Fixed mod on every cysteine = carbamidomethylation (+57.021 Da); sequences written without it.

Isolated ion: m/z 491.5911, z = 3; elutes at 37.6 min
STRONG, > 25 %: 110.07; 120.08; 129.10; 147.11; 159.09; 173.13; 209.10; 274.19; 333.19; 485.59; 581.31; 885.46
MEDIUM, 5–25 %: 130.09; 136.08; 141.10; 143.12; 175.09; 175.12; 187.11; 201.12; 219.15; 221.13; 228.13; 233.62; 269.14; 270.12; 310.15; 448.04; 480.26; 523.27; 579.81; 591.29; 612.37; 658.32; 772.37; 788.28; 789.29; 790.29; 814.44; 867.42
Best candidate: QWLNSGRIEDVR
Estimated confidence: 90%
PTMs: none
Molecular formula: C63H101N21O20
Intensity explained: 28%
Bond coverage: 4 of 11
Protein match: Protein phosphatase 1 regulatory subunit 12B (Ppp1r12b, Q8BG95)
Observed mass: 1471.751 Da
Residues the ladder does not order: Q1-W2, N4-D10
Labelled peaks: y1 at 175.12; y2 at 274.19; y9^2 at 523.27; y10^2 at 579.81; b10-H2O^2 at 591.29; prec-H2O^3 at 485.59; W immonium at 159.09

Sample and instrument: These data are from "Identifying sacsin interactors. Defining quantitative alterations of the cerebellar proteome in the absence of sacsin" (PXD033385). Species listed for the study: Homo sapiens and Mus musculus. Conditions of this sample: strain: C57BL/6; material: cerebellum; genotype: wild type; extract: whole tissue lysate (8 M urea); method: Orbitrap Exploris 480. Peptides were produced with trypsin as the protease. Fragmentation type: HCD.